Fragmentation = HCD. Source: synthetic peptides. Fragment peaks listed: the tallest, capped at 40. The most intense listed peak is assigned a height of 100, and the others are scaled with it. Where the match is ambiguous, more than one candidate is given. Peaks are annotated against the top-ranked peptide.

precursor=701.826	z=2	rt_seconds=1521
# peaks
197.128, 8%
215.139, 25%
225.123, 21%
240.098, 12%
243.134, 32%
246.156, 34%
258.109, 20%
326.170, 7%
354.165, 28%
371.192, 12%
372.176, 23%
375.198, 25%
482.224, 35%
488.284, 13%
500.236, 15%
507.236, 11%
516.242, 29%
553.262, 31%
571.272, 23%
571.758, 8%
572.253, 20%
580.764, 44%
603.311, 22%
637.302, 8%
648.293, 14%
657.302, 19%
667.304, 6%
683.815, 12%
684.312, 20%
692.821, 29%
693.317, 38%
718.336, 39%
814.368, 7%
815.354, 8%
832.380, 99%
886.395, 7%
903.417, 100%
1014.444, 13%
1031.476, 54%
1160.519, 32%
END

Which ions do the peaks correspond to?
246.16 -> y(2); 375.20 -> y(3); 488.28 -> y(4); 603.31 -> y(5); 718.34 -> y(6); 832.38 -> y(7); 903.42 -> y(8); 1031.48 -> y(9); 516.24 -> y(9)(2+); 1160.52 -> y(10); 580.76 -> y(10)(2+); 637.30 -> y(11)(2+); 243.13 -> b(2); 372.18 -> b(3); 500.24 -> b(4); 571.27 -> b(5); 657.30 -> b(11)(2+); 814.37 -> y(7)-H2O; 815.35 -> y(7)-NH3; 886.40 -> y(8)-NH3; 1014.44 -> y(9)-NH3; 507.24 -> y(9)-H2O(2+); 571.76 -> y(10)-H2O(2+); 572.25 -> y(10)-NH3(2+); 225.12 -> b(2)-H2O; 354.17 -> b(3)-H2O; 482.22 -> b(4)-H2O; 553.26 -> b(5)-H2O; 667.30 -> b(6)-H2O; 648.29 -> b(11)-H2O(2+); 215.14 -> a(2); 692.82 -> prec-H2O(2+); 693.32 -> prec-NH3(2+); 240.10 -> int(EQ-H2O); 258.11 -> int(EQ); 371.19 -> int(LEQ)

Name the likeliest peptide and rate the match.
ELEQANDDLERA (99%)

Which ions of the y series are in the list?
y2, y3, y4, y5, y6, y7, y8, y9, y10 and y11.

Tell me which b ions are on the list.
b2, b3, b4, b5 and b11.